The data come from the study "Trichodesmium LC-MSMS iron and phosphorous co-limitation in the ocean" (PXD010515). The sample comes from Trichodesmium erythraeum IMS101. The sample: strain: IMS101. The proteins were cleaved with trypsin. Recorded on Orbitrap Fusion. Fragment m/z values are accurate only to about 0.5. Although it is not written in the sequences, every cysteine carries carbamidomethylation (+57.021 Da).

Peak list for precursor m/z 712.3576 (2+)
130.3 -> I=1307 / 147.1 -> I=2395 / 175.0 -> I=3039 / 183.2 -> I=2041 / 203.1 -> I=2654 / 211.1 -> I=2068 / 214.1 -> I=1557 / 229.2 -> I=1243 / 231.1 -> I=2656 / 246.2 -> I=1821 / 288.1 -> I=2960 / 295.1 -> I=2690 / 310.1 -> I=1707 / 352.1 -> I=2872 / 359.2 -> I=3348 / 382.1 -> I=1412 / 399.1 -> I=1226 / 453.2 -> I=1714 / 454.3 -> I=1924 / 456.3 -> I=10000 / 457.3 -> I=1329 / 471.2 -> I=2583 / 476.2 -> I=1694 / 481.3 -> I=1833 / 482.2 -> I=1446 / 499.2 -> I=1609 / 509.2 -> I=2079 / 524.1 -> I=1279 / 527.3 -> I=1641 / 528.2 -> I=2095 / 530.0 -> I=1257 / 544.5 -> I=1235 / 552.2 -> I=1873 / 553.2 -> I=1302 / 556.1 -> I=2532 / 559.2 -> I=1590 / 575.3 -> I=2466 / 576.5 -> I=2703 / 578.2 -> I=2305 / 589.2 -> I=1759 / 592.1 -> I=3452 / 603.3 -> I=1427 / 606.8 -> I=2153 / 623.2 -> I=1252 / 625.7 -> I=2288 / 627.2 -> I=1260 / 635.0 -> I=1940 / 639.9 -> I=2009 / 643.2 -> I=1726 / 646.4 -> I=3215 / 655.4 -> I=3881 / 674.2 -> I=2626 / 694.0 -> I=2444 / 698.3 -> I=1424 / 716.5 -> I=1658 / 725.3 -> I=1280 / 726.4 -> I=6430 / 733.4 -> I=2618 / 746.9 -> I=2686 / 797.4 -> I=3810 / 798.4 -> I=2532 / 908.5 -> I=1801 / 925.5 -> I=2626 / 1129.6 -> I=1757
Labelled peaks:
147.1	y1
246.2	y2
359.2	y3
456.3	y4
527.3	y5
655.4	y7
726.4	y8
797.4	y9
925.5	y10
1129.6	y12
295.1	b2
352.1	b3
499.2	b4
627.2	b5
698.3	b6
908.5	y10-NH3
471.2	a4
457.3	y4 M+1
798.4	y9 M+1
Suggested sequence: M(+15.99)M(+15.99)GFQAAGAAPIVK
Confidence in the match: high
Chemical formula: C62H102N16O18S2
Calculated mass: 1422.6999 Da
Precursor mass error: +0.5 ppm
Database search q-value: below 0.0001
Protein: Threonine synthase (Tery_0140, Q11A39)
Location: 234-247
Neutral mass: 1422.701 Da
Order not fixed by the main ion series: G8-A9